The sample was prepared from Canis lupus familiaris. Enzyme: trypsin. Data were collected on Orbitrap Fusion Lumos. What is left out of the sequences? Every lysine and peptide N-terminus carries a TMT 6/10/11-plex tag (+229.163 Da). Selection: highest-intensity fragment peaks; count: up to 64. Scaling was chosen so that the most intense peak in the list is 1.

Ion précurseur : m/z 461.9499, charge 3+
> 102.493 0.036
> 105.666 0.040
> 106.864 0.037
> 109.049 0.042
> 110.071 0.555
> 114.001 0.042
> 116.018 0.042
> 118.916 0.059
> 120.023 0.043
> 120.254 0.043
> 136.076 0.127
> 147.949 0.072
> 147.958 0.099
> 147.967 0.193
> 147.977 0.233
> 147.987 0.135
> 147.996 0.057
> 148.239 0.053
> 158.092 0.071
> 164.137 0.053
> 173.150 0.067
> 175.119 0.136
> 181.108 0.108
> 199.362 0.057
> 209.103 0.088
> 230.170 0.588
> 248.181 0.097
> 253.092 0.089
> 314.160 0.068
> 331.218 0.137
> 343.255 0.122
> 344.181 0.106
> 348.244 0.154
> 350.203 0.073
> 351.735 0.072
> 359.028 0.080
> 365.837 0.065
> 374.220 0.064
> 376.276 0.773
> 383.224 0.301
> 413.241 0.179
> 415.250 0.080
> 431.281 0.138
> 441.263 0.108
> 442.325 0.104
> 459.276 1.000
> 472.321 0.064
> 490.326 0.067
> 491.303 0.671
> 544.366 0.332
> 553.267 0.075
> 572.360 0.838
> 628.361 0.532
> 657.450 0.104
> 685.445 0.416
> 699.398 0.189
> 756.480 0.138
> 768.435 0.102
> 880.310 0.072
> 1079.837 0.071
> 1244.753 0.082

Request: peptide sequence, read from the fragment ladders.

The precursor ion (m/z 461.9499, charge 3+) has a neutral mass of 1382.828 Da.

y ladder, read from the C-terminal end, beginning with water plus a proton (19.018):
y1 376.276: +357.258 = K(+229.16)
y2 491.303: +115.027 = D
y3 628.361: +137.058 = H
y4 699.398: +71.037 = A
Subtracting the last y ion from MH+: 684.44 = an open gap

Here is the b series, read from the N-terminus and starting from a proton (1.007):
b1 331.218: +330.211 = T with the terminal +229.16
b2 459.276: +128.058 = Q
b3 572.360: +113.084 = L/I
b4 685.445: +113.085 = L/I
b5 756.480: +71.035 = A
Beyond the last b ion, up to the whole peptide (MH+, less water): 609.34 = an open gap

It matches TQLIAHDK, which is 1382.829 Da by calculation. Note that the steps do not separate L from I.

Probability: 0.99
Annotated peaks: {"110.071": "immonium H", "181.108": "internal AH-CO", "209.103": "internal AH", "230.170": "tag ion", "253.092": "internal HD", "331.218": "b_1", "350.203": "y_4^2", "376.276": "y_1", "431.281": "a_2", "441.263": "b_2-H2O", "459.276": "b_2", "491.303": "y_2", "544.366": "a_3", "572.360": "b_3", "628.361": "y_3", "657.450": "a_4", "685.445": "b_4", "699.398": "y_4", "756.480": "b_5"}